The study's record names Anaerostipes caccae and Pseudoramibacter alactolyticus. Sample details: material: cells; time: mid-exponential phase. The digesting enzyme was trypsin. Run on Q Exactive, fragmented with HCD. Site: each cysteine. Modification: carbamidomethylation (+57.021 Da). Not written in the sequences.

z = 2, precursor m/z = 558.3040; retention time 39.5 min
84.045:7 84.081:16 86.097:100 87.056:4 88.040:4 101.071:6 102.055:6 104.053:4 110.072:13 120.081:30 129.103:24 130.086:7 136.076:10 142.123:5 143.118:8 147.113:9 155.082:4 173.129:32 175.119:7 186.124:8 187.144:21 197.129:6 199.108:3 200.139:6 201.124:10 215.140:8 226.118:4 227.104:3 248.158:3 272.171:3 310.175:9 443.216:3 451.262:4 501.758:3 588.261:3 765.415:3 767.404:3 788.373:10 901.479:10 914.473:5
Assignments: immonium K-NH3 84.081, immonium L/I 86.097, immonium D 88.040, y1-H2O 129.103, y1-NH3 130.086, immonium Y 136.076, y1 147.113, internal-LS-CO 173.129, a2 187.144, b2-H2O 197.129, internal-LS 201.124, b2 215.140, y2 310.175, y8^2 501.758, y4 588.261, y6 788.373, y7 901.479
Candidate: LTLSLYDYK
Estimated probability: 99%
Competing matches: none
Elemental formula: C53H82N10O16 | Backbone bonds with an ion: 6 of 8 | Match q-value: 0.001 | From protein: Ribonuclease H (rnhA, B0MJK6) | Position in protein: 360-368 | Taxon: Anaerostipes caccae